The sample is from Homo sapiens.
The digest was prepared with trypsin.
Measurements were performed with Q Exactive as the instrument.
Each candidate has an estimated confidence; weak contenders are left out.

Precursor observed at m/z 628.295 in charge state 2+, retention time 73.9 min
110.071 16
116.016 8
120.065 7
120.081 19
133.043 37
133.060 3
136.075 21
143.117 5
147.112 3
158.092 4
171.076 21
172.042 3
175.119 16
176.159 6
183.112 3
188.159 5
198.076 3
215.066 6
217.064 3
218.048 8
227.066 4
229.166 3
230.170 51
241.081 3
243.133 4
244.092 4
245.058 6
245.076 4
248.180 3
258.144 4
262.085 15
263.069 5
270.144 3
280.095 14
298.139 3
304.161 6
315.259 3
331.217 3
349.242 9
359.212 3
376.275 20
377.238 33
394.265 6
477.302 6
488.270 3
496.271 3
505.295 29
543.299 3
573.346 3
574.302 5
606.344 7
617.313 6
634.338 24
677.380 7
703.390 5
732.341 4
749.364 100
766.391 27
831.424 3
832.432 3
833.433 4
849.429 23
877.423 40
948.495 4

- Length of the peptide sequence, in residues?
  Peptide length = 8 residues.

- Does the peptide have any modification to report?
  Yes, it carries a TMT 6/10/11-plex tag on the N-terminus and carbamidomethylation on C7.

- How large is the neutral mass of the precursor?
  (m/z − 1.00728) × 2 = 1254.575 Da.

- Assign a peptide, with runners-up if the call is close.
  (tmt)-FQEDQVC(cam)T
Conf.: 99%

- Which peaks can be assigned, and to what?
  120.065 = y1 | 120.081 = imm F | 133.043 = imm C(cam) | 227.066 = int. ED-H2O | 230.170 = intact tag | 244.092 = int. DQ | 245.076 = int. ED | 262.085 = y2-H2O | 280.095 = y2 | 349.242 = a1 | 377.238 = b1 | 477.302 = a2 | 488.270 = b2-NH3 | 505.295 = b2 | 606.344 = a3 | 617.313 = b3-NH3 | 634.338 = b3 | 732.341 = b4-NH3 | 749.364 = b4 | 849.429 = a5 | 877.423 = b5

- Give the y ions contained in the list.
  y1 and y2.